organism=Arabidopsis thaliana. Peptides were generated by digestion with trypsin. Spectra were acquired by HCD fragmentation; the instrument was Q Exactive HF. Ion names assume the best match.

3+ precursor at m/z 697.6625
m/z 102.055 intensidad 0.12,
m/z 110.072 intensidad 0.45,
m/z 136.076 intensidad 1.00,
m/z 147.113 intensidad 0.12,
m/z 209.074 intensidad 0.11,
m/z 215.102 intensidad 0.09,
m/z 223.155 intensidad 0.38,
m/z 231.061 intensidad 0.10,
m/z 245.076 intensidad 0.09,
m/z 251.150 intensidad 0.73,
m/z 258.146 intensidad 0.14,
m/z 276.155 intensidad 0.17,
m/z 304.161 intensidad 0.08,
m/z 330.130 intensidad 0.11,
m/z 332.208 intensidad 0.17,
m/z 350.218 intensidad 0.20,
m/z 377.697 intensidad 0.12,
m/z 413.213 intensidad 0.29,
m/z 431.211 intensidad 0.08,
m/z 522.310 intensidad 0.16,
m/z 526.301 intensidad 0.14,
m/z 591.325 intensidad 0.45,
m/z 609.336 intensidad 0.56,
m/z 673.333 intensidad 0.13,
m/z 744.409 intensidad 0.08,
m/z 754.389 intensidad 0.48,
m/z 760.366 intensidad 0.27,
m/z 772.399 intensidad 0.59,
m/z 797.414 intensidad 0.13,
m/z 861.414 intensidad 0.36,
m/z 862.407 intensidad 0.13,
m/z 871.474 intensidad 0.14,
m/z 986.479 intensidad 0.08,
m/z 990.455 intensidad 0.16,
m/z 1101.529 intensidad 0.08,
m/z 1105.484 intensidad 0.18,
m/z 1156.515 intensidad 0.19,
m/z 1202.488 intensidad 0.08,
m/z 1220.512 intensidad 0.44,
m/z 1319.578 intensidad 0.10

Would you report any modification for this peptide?
Yes, namely oxidation on M14.

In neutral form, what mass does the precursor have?
2089.966 Da, found by subtracting 1.00728 from the m/z and multiplying the difference by 3.

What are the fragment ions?
147.113 y1 +K | 276.155 y2 +E | 413.213 y3 +H | 526.301 y4 +L | 673.333 y5 +M[+15.9949] | 760.366 y6 +S | 861.414 y7 +T | 431.211 y7++ | 990.455 y8 +E | 1105.484 y9 +D | 1220.512 y10 +D | 1319.578 y11 +V | 251.150 b2 +HL | 350.218 b3 +V | 609.336 b6 +TAS | 772.399 b7 +Y | 871.474 b8 +V | 1101.529 b10 +DD | 258.146 y2-H2O | 797.414 y7-CH4SO | 1156.515 y10-CH4SO | 332.208 b3-H2O | 591.325 b6-H2O | 754.389 b7-H2O | 377.697 b7-H2O++ | 223.155 a2 | 744.409 a7 | 215.102 VD internal | 231.061 DD internal | 245.076 DE internal | 330.130 VDD internal | 102.055 imm. E | 110.072 imm. H | 136.076 imm. Y

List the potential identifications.
- HLVTASYVDDETSM[+15.9949]LHEK (high, 99%)

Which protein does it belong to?
Alpha-aminoadipic semialdehyde synthase (LKR/SDH, Q9SMZ4), residues 698 to 715 (other genes whose proteins hold it: 3).

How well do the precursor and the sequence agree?
We calculate m/z 697.6615, so the error is +1.5 ppm.

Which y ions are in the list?
y1, y2, y3, y4, y5, y6, y7, y8, y9, y10 and y11.

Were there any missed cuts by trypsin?
Missed cleavages: none.